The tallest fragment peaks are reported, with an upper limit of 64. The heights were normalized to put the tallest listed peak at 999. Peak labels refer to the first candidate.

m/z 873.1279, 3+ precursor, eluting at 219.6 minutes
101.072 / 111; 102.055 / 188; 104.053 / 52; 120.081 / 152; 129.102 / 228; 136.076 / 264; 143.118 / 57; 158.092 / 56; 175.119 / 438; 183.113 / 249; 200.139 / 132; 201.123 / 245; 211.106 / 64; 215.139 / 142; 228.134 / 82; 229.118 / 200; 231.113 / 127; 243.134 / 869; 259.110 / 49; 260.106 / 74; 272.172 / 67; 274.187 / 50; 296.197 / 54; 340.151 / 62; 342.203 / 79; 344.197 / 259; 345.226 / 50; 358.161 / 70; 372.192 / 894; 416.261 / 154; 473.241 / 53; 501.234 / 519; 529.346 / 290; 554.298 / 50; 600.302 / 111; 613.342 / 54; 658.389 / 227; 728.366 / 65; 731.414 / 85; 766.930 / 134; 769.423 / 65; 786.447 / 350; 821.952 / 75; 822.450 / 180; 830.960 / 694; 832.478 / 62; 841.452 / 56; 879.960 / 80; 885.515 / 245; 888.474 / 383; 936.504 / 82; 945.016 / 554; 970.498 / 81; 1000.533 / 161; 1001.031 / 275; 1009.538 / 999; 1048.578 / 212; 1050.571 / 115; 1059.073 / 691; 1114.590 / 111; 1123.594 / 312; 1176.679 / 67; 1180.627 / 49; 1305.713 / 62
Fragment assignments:
mz,ion
101.07,immonium Q
102.06,immonium E
120.08,immonium F
136.08,immonium Y
158.09,y1-NH3
175.12,y1
200.14,int(VQ-CO)
201.12,int(EV-CO)
211.11,int(EV-H2O)
215.14,int(LE-CO)
228.13,int(VQ)
229.12,int(EV)
231.11,a2
243.13,int(LE)
259.11,b2
274.19,y2
340.15,int(EVE-H2O)
342.20,int(LEV)
344.20,a3
345.23,y3
358.16,int(EVE)
372.19,b3
416.26,y4
473.24,a4
501.23,b4
529.35,y5
600.30,b5
658.39,y6
731.41,y12^2+
766.93,y13^2+
769.42,y7-NH3
786.45,y7
821.95,y14-H2O^2+
822.45,y14-NH3^2+
830.96,y14^2+
879.96,y15-NH3^2+
885.52,y8
888.47,y15^2+
936.50,y16-NH3^2+
945.02,y16^2+
1000.53,y17-H2O^2+
1001.03,y17-NH3^2+
1009.54,y17^2+
1048.58,y9
1059.07,y18^2+
1114.59,y19-H2O^2+
1123.59,y19^2+
1176.68,y10
1305.71,y11
Ranked matches: {"[Gln->pyro-Glu]-QFLEVELDQAREKYVQELAAVR": 0.99}
Calculated mass: 2616.3548 Da; Precursor mass error: +2.7 ppm; Cleavages seen: 20 of 21; Source protein: Nuclear mitotic apparatus protein 1 (NUMA1, Q14980); Order taken from the database: Q1-F2

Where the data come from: Sample organism: Homo sapiens. Sample details: material: peripheral blood mononuclear cells; treatment: untreated control; extract: nuclear proteins; method: Q Exactive LC-MS/MS. Peptides were produced with trypsin as the protease. Spectra were acquired by HCD fragmentation.